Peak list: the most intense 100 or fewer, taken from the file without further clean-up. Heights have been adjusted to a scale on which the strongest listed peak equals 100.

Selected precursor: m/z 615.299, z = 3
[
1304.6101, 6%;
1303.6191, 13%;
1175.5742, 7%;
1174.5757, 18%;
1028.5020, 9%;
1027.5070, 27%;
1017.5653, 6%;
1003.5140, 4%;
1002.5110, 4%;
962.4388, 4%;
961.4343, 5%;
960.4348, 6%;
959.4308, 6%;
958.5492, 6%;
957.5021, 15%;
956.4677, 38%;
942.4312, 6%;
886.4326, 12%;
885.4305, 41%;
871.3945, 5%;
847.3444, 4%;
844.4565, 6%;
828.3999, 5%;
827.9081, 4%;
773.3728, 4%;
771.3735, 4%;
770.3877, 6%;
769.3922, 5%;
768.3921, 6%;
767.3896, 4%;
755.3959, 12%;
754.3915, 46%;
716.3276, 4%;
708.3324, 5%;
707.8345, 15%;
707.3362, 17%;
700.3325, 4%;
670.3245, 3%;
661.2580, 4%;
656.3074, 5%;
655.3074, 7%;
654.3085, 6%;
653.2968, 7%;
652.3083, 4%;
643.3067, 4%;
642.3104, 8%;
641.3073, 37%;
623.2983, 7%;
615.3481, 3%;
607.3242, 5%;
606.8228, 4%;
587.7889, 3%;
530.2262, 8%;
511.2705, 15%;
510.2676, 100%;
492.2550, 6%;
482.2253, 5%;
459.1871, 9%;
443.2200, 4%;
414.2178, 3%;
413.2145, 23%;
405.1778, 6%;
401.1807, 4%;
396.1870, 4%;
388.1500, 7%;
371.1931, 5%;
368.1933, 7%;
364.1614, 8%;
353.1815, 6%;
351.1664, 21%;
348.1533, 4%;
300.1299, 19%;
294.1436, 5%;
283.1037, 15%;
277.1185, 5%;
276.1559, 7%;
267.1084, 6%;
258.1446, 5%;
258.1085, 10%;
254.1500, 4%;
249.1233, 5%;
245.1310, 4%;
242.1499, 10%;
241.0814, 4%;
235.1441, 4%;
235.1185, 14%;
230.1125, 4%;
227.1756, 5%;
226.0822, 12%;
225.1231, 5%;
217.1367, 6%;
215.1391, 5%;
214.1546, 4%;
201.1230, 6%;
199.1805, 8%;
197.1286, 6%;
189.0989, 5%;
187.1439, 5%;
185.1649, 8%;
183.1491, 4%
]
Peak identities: 214.1546 [internal QL-CO] | 217.1367 [internal ML-CO] | 230.1125 [internal QE-CO] | 235.1185 [internal PH] | 242.1499 [internal QL] | 245.1310 [internal ML] | 249.1233 [internal EF-CO] | 258.1085 [internal QE] | 258.1446 [y2-H2O] | 267.1084 [internal HQ[Deamidated]] | 276.1559 [y2] | 277.1185 [internal EF] | 283.1037 [b3-NH3] | 300.1299 [b3] | 348.1533 [internal EFA] | 353.1815 [internal LQE-H2O] | 364.1614 [internal PHQ[Deamidated]] | 371.1931 [internal LQE] | 396.1870 [b4-NH3] | 405.1778 [internal QEF] | 413.2145 [b4] | 414.2178 [b4 isotope] | 443.2200 [y7++] | 492.2550 [y4-H2O] | 510.2676 [y4] | 511.2705 [y4 isotope] | 587.7889 [y10++] | 641.3073 [y5] | 642.3104 [y5 isotope] | 652.3083 [y11++] | 707.3362 [y12-H2O++] | 707.8345 [y12-H2O++ isotope] | 708.3324 [y12-H2O++ 2nd isotope] | 754.3915 [y6] | 755.3959 [y6 isotope] | 827.9081 [y14-H2O++] | 828.3999 [y14-NH3++] | 871.3945 [b8-NH3] | 885.4305 [y7] | 886.4326 [y7 isotope] | 942.4312 [b9-NH3] | 956.4677 [y8] | 1027.5070 [y9] | 1028.5020 [y9 isotope] | 1174.5757 [y10] | 1175.5742 [y10 isotope] | 1303.6191 [y11]
Assignment: GNQLQEFAAMLMPHQ[Deamidated]K
Confidence in the match: 99%
Formula: C80H126N22O24S2
Bond coverage: 11 of 15
From protein: COP9 signalosome complex subunit 4 (COPS4, Q9BT78)
Residues: 275-290
Neutral mass: 1842.875 Da
Residues the ladder does not order: G1-Q3, P13-H14, Q15-K16

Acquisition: The biological source of the sample is Homo sapiens. The sample: run type: fraction series; material: cell lysate tryptic digest; method: 2D SCX-RP UHPLC-MS/MS, long gradients; fraction: SCX 50 mM salt step. Digestion protease: trypsin. The fragments were produced by HCD.